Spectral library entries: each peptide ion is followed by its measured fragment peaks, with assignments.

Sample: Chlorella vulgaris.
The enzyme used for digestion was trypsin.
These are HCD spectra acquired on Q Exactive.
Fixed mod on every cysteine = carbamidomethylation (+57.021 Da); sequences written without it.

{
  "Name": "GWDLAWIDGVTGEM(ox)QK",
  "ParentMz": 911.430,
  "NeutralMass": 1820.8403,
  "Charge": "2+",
  "mz": [101.071,120.081,129.102,130.065,136.076,147.113,159.091,169.097,184.073,201.123,212.103,217.134,226.119,242.077,244.112,245.128,251.068,258.146,357.176,359.135,385.151,422.207,430.170,472.219,500.282,515.263,543.257,608.266,645.318,709.317,729.332,801.405,865.404,916.439,980.437,1029.514,1093.513,1215.592,1279.610,1280.587],
  "rel_int": [32,64,37,33,51,35,84,24,37,24,24,34,27,24,44,25,24,24,23,100,22,24,29,23,63,22,46,26,22,46,23,24,46,46,55,43,50,32,40,22],
  "ion": ["imm. Q","","y1-H2O","","","y1","imm. W","","","int. VT","","","","","","","","y2-NH3","","b3","","y3","","b4","","a5","b5","y5","y6-CH4SO","y6","b6","y8-CH4SO","y8","y9-CH4SO","y9","y10-CH4SO","y10","y11-CH4SO","y11",""]
}
Confidence: 99%

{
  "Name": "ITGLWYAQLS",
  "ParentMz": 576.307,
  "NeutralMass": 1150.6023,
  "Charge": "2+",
  "mz": [101.071,102.055,106.050,120.081,129.102,130.065,130.086,136.076,143.118,147.112,157.133,159.091,175.119,184.073,187.144,197.127,200.103,215.138,217.082,217.133,219.133,233.058,235.108,251.068,254.150,272.157,357.249,363.164,458.239,467.197,467.867,468.536,483.206,492.210,494.216,496.211,532.282,559.265,734.389,737.360],
  "rel_int": [41,13,25,69,33,38,12,57,15,18,23,40,15,37,20,15,33,24,13,14,24,12,15,100,29,23,13,18,13,30,24,16,16,29,49,27,17,13,17,13],
  "ion": ["imm. Q","","y1","","","","","imm. Y","","","","imm. W","","","a2","b2-H2O","","b2","","","y2","","","","b3-H2O","b3","","int. YAQ","int. TGLW","","","","","","","","","","b6",""]
}
Confidence: 99%

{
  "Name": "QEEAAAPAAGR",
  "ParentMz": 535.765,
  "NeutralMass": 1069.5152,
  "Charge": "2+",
  "mz": [101.071,102.056,115.087,129.066,129.103,136.076,143.082,147.113,159.077,169.098,175.119,195.077,200.103,212.103,213.087,230.114,236.137,240.098,240.133,241.082,244.093,258.108,261.157,299.062,369.140,370.125,440.176,441.161,471.268,526.761,532.286,542.307,613.343,631.352,684.381,690.301,701.322,702.395,803.389,813.423],
  "rel_int": [56,30,17,20,41,35,18,14,12,13,25,15,18,34,14,21,13,31,12,42,15,15,12,27,14,36,14,30,100,56,15,50,65,16,41,15,13,24,15,56],
  "ion": ["a1","imm. E","int. AA-CO","int. AG","","","int. AA","","","int. AP","y1","","int. AAG","","","a2","y5++","b2-H2O","int. AAP","b2-NH3","","b2","","","b3-H2O","b3-NH3","b4-H2O","b4-NH3","y5","precursor-H2O++","","y6","y7","","y8","","","","","y9"]
}
Confidence: 99%